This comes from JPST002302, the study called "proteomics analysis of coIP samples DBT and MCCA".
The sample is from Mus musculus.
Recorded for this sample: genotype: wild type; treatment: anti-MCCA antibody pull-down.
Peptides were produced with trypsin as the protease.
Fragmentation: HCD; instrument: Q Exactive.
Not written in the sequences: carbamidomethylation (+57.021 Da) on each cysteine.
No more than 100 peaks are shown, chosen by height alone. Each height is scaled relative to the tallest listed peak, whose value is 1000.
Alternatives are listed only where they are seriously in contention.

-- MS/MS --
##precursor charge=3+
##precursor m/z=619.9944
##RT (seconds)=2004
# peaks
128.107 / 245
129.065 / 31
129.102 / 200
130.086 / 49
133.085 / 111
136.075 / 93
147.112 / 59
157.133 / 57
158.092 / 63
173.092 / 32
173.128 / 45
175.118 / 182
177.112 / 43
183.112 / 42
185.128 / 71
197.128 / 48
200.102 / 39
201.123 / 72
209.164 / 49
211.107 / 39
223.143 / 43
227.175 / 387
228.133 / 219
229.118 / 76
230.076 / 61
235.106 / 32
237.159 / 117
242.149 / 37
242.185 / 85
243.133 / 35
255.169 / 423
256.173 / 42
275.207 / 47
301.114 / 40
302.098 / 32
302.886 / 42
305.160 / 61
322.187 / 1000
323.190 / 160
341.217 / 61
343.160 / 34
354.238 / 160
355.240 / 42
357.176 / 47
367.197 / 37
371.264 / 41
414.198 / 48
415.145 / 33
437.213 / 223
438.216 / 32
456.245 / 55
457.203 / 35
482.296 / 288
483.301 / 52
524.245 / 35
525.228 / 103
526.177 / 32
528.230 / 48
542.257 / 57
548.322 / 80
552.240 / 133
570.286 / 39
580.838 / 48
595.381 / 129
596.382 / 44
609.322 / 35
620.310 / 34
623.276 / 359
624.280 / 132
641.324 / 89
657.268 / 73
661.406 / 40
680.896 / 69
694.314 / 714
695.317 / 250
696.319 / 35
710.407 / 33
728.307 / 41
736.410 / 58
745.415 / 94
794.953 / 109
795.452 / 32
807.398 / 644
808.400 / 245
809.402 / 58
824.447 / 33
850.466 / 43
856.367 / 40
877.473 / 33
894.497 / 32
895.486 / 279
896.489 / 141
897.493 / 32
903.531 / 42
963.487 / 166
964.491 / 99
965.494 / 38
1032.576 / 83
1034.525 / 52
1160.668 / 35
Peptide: [+27.9949]-IVLQIDNARLAADDFR
ID confidence: 0.90
Mods: formylation on the N-terminus | Formula: C81H132N24O26 | Calculated mass: 1856.9745 Da | Bonds covered: 13 of 15 | Observed mass: 1856.961 Da
Identified fragments: 157.133 LA-CO internal, 158.092 y1-NH3, 175.118 y1, 185.128 LA internal, 201.123 ID-CO internal, 223.143 b2-H2O, 229.118 ID internal, 230.076 DN internal, 242.149 LQ internal, 301.114 DNA internal, 302.098 ADD internal, 305.160 y2-NH3, 322.187 y2, 323.190 y2+i, 341.217 VLQ internal, 343.160 IDN internal, 354.238 b3, 355.240 b3+i, 357.176 QID internal, 414.198 IDNA internal, 437.213 y3, 438.216 y3+i, 482.296 b4, 483.301 b4+i, 552.240 y4, 595.381 b5, 596.382 b5+i, 623.276 y5, 624.280 y5+i, 694.314 y6, 695.317 y6+i, 696.319 y6+2i, 710.407 b6, 807.398 y7, 808.400 y7+i, 809.402 y7+2i, 824.447 b7, 877.473 b8-H2O, 895.486 b8, 896.489 b8+i, 897.493 b8+2i